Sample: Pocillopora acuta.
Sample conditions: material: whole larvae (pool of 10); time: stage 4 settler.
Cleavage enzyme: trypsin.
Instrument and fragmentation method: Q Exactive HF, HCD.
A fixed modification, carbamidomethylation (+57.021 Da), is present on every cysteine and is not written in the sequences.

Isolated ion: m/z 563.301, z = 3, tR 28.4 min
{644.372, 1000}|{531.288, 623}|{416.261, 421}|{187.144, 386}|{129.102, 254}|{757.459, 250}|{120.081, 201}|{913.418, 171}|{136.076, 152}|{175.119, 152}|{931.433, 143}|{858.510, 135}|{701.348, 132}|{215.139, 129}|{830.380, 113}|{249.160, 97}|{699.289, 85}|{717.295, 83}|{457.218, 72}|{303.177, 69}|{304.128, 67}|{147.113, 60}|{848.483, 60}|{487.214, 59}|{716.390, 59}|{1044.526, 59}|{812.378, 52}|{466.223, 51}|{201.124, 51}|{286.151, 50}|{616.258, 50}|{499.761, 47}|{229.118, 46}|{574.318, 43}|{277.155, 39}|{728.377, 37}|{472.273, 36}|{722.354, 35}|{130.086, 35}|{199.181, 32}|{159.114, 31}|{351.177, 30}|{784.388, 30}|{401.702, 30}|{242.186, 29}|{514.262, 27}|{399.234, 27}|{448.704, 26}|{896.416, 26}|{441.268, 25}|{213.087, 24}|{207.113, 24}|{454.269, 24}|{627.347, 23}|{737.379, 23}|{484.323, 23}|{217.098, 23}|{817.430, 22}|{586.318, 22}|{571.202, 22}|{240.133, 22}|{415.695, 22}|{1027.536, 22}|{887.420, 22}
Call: TLKENDETILDLQR, high, 99%
PTMs: none | Formula: C71H122N20O27 | Calculated monoisotopic mass: 1686.8788 Da | Share of listed intensity explained: 72% | Protein: Uncharacterized protein (pdam_00001018, A0A3M6T619)
Explained peaks:
y1 175.119
a2 187.144
LD-CO internal 201.124
b2 215.139
LD internal 229.118
LK internal 242.186
y2-NH3 286.151
y2 303.177
b6++ 351.177
y3-NH3 399.234
b7++ 415.695
y3 416.261
b4-H2O 454.269
b8-H2O++ 457.218
b8++ 466.223
b4 472.273
KEND internal 487.214
y4-NH3 514.262
y4 531.288
b5 586.318
y5-NH3 627.347
y5 644.372
b6 701.348
y12-H2O++ 728.377
y12++ 737.379
y6 757.459
b7-H2O 812.378
b7 830.380
y7 858.510
b8-H2O 913.418
b8 931.433
b9 1044.526